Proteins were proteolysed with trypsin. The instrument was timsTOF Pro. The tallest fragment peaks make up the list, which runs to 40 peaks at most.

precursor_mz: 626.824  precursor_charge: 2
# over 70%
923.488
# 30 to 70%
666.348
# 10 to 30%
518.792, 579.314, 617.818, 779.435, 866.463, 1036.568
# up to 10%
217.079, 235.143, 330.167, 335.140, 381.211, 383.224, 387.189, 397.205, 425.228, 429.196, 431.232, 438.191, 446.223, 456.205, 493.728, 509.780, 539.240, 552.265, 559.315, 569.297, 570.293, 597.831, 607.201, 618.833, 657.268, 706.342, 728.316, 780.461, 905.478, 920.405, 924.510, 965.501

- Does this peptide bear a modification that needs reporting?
  No, none.

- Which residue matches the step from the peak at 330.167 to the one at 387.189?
  The residue matching the gap of 57.022 is glycine (G), residue mass 57.021.

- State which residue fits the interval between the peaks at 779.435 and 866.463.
  The peaks are 87.028 apart, matching serine (S) with residue mass 87.032.

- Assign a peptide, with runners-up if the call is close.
  1. SELGSISPTYAK [confident, 99%]

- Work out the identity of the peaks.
  b2: 217.08
b3: 330.17
y3: 381.21
b4: 387.19
y8-NH3^2: 425.23
b5-H2O: 456.21
y10-H2O^2: 509.78
y10^2: 518.79
b6-H2O: 569.30
y5: 579.31
parent-H2O^2: 617.82
y6: 666.35
y7: 779.44
y8: 866.46
y9-H2O: 905.48
y9: 923.49
y10: 1036.57

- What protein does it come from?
  1,3-beta-glucanosyltransferase (C5L36_0B08490, A0A2U9R2R3, Pichia kudriavzevii), residues 421 to 432; the same sequence is also encoded elsewhere (other genes: 1).